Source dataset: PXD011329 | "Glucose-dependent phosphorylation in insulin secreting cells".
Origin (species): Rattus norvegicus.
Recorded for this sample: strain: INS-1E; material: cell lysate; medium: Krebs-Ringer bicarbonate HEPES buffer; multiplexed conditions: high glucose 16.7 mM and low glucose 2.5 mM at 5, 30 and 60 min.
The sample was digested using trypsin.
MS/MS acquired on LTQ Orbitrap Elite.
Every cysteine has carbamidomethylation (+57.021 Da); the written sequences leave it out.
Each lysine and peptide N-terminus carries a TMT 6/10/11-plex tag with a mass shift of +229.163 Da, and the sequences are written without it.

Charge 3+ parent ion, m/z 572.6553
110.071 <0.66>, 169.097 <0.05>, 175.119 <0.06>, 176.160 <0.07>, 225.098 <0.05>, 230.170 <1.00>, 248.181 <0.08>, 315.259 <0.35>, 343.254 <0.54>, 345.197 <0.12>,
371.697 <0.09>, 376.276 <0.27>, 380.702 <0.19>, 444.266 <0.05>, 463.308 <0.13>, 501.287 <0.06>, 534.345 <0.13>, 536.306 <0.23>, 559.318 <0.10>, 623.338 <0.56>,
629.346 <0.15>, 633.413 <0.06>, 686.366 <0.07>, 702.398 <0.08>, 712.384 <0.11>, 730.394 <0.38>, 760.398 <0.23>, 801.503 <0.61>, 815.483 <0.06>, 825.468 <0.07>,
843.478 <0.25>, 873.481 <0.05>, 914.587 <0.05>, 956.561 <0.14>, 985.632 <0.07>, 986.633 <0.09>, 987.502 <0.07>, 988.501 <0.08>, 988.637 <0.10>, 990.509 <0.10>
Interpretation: DVGAGTLLHSCK
Estimated probability: 99%
Error: -0.1 ppm
Intensity explained: 63%
Stretches of unproven order: A4-G5
Explained peaks: 110.071 [immonium H], 225.098 [internal HS], 230.170 [cleaved tag], 345.197 [b1+], 371.697 [y4-H2O++], 376.276 [y1+], 380.702 [y4++], 444.266 [b2+], 501.287 [b3+], 536.306 [y2+], 623.338 [y3+], 629.346 [b5+], 702.398 [a6+], 712.384 [b6-H2O+], 730.394 [b6+], 760.398 [y4+], 815.483 [a7+], 825.468 [b7-H2O+], 843.478 [b7+], 873.481 [y5+], 956.561 [b8+]